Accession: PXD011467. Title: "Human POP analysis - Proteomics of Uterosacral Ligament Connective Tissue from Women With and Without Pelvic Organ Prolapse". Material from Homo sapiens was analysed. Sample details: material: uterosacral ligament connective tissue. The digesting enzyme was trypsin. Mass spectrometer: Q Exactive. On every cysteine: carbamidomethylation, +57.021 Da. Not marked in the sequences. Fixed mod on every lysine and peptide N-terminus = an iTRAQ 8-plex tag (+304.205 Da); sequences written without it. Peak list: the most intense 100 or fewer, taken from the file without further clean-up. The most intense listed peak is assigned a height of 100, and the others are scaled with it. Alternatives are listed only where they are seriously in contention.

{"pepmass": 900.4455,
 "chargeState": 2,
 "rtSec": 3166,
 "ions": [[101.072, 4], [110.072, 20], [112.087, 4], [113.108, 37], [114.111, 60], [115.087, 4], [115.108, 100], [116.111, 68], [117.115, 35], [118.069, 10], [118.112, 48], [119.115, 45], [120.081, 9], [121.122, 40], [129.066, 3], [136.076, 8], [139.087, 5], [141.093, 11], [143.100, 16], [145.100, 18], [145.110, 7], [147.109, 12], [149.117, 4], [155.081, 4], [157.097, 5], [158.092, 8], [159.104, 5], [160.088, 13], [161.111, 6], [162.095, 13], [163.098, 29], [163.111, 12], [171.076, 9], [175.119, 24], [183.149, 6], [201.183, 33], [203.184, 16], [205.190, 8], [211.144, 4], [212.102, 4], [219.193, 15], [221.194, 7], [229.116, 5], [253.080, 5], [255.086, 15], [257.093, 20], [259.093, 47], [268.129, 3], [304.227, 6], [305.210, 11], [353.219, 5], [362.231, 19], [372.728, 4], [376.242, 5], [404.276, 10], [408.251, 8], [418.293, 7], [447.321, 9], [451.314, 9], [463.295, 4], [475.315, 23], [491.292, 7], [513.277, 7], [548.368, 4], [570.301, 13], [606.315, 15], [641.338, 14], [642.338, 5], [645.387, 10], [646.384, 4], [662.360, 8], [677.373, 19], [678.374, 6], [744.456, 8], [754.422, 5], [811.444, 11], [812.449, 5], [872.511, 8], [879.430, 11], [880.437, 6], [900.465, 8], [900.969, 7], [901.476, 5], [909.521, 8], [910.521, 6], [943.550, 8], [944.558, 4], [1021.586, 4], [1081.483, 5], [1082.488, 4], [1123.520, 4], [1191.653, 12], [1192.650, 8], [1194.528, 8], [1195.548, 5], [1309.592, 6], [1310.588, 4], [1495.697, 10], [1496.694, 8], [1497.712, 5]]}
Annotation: {"101.072": "Imm-Q", "112.087": "Imm-R-NH3", "113.108": "reporter ion", "114.111": "reporter ion", "115.108": "reporter ion", "116.111": "reporter ion", "117.115": "reporter ion", "118.112": "reporter ion", "119.115": "reporter ion", "121.122": "reporter ion", "158.092": "y1-NH3", "175.119": "y1", "305.210": "whole tag", "463.295": "a1", "491.292": "b1", "606.315": "b2", "677.373": "y5", "678.374": "y5 iso1", "879.430": "y7", "880.437": "y7 iso1", "1081.483": "y9", "1082.488": "y9 iso1", "1123.520": "b7", "1309.592": "y11", "1310.588": "y11 iso1"}
Interpretation: WDISDSDVQQFR
Match confidence: high, 90%
Modifications: only the fixed ones; Molecular formula: C72[13C]7H118N21[15N]O26; Calculated mass: 1798.8793 Da; Mass error: -1.6 ppm; Matched intensity: 44%; Cleavages seen: 6 of 11; Species: Homo sapiens; Order taken from the database: S4-D5, S6-D7, V8-F11